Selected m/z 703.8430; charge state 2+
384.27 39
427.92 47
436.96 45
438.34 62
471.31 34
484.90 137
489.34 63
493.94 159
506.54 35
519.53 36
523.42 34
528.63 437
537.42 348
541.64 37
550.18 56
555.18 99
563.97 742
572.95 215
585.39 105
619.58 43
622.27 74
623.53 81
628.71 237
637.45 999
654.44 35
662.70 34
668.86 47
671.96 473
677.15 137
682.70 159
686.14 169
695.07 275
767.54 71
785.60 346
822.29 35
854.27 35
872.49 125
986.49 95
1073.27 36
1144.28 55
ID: [TMT6plex]-AHFSISNSAED
Confidence: firm, 99%
Not ruled out: none
Molecular formula: C57[13C]4H92N15[15N]O22 | Matched intensity: 47% | Bond coverage: 8 of 10 | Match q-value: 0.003 | Observed mass: 1405.671 Da | Order not shown by the fragments: A1-H2, S4-I5
Assignments: b2 at 438.34 | b7^2 at 493.94 | b8^2 at 537.42 | b9^2 at 572.95 | b3 at 585.39 | y6 at 622.27 | b10^2 at 637.45 | b4-H2O at 654.44 | prec-H2O^2 at 695.07 | b5-H2O at 767.54 | b5 at 785.60 | y8 at 822.29 | b6 at 872.49 | b7 at 986.49

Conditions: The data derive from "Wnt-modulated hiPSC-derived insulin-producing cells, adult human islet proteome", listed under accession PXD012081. The analysed material came from Homo sapiens. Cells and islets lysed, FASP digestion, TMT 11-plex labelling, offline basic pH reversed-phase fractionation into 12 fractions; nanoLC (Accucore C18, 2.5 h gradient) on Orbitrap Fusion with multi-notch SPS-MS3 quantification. The sample: run type: fraction series; material: hiPSC-derived pancreatic endocrine cells and adult pancreatic islets (mixed in TMT pool); extract: basic pH reversed-phase peptide fraction. The proteins had been digested by trypsin. For these measurements the instrument was Orbitrap Fusion and fragmentation was done by CID. Fragment tolerance: 0.5 m/z.